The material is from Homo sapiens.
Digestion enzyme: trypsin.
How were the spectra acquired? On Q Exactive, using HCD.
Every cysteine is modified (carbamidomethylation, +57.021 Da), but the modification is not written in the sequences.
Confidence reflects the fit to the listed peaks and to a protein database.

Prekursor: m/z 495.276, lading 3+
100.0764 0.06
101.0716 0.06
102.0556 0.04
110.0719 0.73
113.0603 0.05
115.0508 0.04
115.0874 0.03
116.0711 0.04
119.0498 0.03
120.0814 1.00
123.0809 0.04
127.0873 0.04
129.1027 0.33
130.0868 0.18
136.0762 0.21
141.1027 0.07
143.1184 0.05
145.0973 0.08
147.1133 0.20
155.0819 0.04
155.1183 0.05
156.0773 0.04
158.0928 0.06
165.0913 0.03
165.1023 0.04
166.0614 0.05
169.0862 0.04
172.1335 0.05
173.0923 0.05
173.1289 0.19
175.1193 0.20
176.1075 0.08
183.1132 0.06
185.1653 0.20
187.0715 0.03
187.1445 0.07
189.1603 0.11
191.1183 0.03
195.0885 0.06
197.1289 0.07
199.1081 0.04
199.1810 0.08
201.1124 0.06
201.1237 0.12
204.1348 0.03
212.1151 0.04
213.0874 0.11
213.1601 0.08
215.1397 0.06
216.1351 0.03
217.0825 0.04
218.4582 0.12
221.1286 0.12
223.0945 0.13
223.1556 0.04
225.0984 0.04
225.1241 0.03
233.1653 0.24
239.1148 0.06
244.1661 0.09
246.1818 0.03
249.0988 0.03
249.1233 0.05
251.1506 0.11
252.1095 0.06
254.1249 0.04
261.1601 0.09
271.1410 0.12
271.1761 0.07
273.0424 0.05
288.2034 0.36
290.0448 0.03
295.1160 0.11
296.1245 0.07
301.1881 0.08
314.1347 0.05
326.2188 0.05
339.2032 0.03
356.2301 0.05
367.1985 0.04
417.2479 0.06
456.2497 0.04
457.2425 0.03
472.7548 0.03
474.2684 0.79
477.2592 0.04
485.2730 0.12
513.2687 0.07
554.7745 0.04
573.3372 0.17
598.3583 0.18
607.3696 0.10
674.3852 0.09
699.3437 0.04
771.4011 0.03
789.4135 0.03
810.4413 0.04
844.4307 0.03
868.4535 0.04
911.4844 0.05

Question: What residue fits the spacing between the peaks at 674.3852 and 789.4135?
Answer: Taking the difference yields 115.0283, in agreement with aspartate (D), residue mass 115.0269.

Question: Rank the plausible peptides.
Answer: LK[+114.0429]ELPDTVGELR
ID confidence: high, 99%

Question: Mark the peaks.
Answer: 102.0556: imm(E), 158.0928: y1-NH3, 175.1193: y1, 271.1761: y2-NH3, 288.2034: y2, 296.1245: int PDT-H2O, 314.1347: int PDT, 339.2032: b2-NH3, 356.2301: b2, 417.2479: y3, 456.2497: b7^2+, 457.2425: y4-NH3, 474.2684: y4, 485.2730: b3, 573.3372: y5, 598.3583: b4, 674.3852: y6, 771.4011: y7-H2O, 789.4135: y7, 810.4413: b6, 868.4535: y8-H2O, 911.4844: b7